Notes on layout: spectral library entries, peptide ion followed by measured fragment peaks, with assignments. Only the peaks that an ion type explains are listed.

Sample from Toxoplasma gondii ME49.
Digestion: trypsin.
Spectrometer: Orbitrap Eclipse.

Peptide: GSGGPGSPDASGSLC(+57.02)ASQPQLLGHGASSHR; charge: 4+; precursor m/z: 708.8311
133.042 0.09 "imm. C(cam)", 175.119 0.09 "y1", 198.123 0.04 "internal-QP-CO", 204.079 0.06 "internal-C(+57.02)A-CO", 216.097 0.04 "internal-SQ"
226.118 0.16 "internal-QP", 232.074 0.08 "internal-C(+57.02)A", 259.103 0.04 "b4", 284.124 0.05 "internal-PDA", 301.095 0.04 "internal-C(+57.02)AS-H2O"
319.108 0.04 "internal-C(+57.02)AS", 339.202 0.10 "internal-PQL", 376.183 0.05 "y7++", 413.177 0.04 "b6", 420.558 0.05 "y12+++"
447.164 0.04 "internal-C(+57.02)ASQ", 461.237 0.05 "y9++", 482.200 0.15 "b7-H2O", 500.211 0.10 "b7", 515.211 0.05 "internal-PDASGS"
517.779 0.05 "y10++", 557.283 0.04 "y5", 614.300 0.19 "y6", 621.331 0.04 "y12-H2O++", 630.334 1.00 "y12++"
685.358 0.08 "y13-H2O++", 685.851 0.18 "y13-NH3++", 737.880 0.26 "y14++", 751.358 0.15 "y7", 773.396 0.23 "y15++"
783.334 0.04 "b10", 808.380 0.46 "y8", 844.903 0.09 "y16-NH3++", 852.349 0.05 "b11-H2O", 853.413 0.33 "y16++"
909.368 0.04 "b12-H2O", 909.952 0.04 "y17++", 921.463 0.28 "y9", 927.380 0.04 "b12", 996.400 0.19 "b13-H2O"
1014.413 0.10 "b13", 1034.547 0.21 "y10", 1099.496 0.04 "a14", 1109.485 0.07 "b14-H2O", 1127.498 0.06 "b14"
1162.602 0.05 "y11", 1259.659 0.39 "y12"
Reliability: 99%

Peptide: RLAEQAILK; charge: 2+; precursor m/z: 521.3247
84.044 0.05 "imm. E-H2O", 84.080 0.22 "imm. K-NH3", 86.096 0.75 "imm. L/I", 129.102 0.39 "y1-H2O", 130.086 0.27 "y1-NH3"
147.113 0.58 "y1", 242.188 0.08 "y2-H2O", 260.197 0.40 "y2", 299.669 0.13 "b5++", 335.187 0.20 "b6++"
470.277 0.09 "b4", 512.812 0.10 "parent-NH3++", 598.331 0.27 "b5", 641.375 0.16 "a6", 652.343 0.05 "b6-NH3"
669.369 1.00 "b6", 754.459 0.49 "a7", 782.454 0.98 "b7", 867.542 0.33 "a8", 895.537 0.53 "b8"
Reliability: 98%

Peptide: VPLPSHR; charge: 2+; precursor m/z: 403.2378
72.080 0.24 "imm. V", 86.096 0.38 "imm. L/I", 110.071 0.29 "imm. H", 169.133 0.15 "a2", 175.119 0.39 "y1"
183.149 0.44 "internal-PL-CO", 197.128 0.19 "b2", 211.143 0.16 "internal-PL", 248.635 0.13 "y4++", 399.207 0.08 "y3"
496.263 1.00 "y4", 609.348 0.20 "y5", 706.397 0.20 "y6"
Reliability: 99%

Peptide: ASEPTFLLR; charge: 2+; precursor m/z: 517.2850
84.044 0.11 "imm. E-H2O", 86.096 0.35 "imm. L/I", 102.055 0.26 "imm. E", 120.080 0.18 "imm. F", 131.081 0.05 "a2"
141.065 0.15 "b2-H2O", 158.093 0.03 "y1-NH3", 159.076 0.10 "b2", 171.112 0.06 "internal-PT-CO", 175.119 0.19 "y1"
181.097 0.05 "internal-PT-H2O", 189.087 0.03 "internal-SE-CO", 199.071 0.08 "internal-SE-H2O", 199.107 0.06 "internal-PT", 217.082 0.04 "internal-SE"
270.108 0.11 "b3-H2O", 288.202 0.09 "y2", 373.732 0.29 "y6++", 401.288 0.13 "y3", 459.261 0.03 "internal-PTFL"
548.356 0.24 "y4", 649.404 0.25 "y5", 728.451 0.04 "y6-H2O", 746.456 1.00 "y6", 857.484 0.05 "y7-H2O"
875.498 0.12 "y7"
Reliability: 90%

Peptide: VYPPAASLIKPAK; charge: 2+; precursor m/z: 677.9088
129.102 0.05 "y1-H2O", 130.085 0.01 "y1-NH3", 136.075 0.09 "imm. Y", 141.102 0.01 "internal-PA-CO", 147.113 0.03 "y1"
169.097 0.03 "internal-PA", 235.144 0.09 "a2", 240.135 0.01 "internal-PAA", 263.139 0.04 "b2", 266.149 0.02 "internal-PPA"
297.192 0.02 "y3-H2O", 315.202 0.11 "y3", 337.187 0.02 "internal-PPAA", 440.251 0.03 "internal-PAASL", 443.297 0.03 "y4"
489.309 0.02 "y10-H2O++", 498.316 0.20 "y10++", 537.303 0.03 "internal-PPAASL", 537.838 0.15 "y11-H2O++", 546.843 1.00 "y11++"
553.332 0.02 "internal-PAASLI", 556.382 0.01 "y5", 756.497 0.03 "y7", 827.534 0.04 "y8", 898.573 0.05 "y9"
995.623 0.17 "y10", 1092.675 0.14 "y11"
Reliability: 99%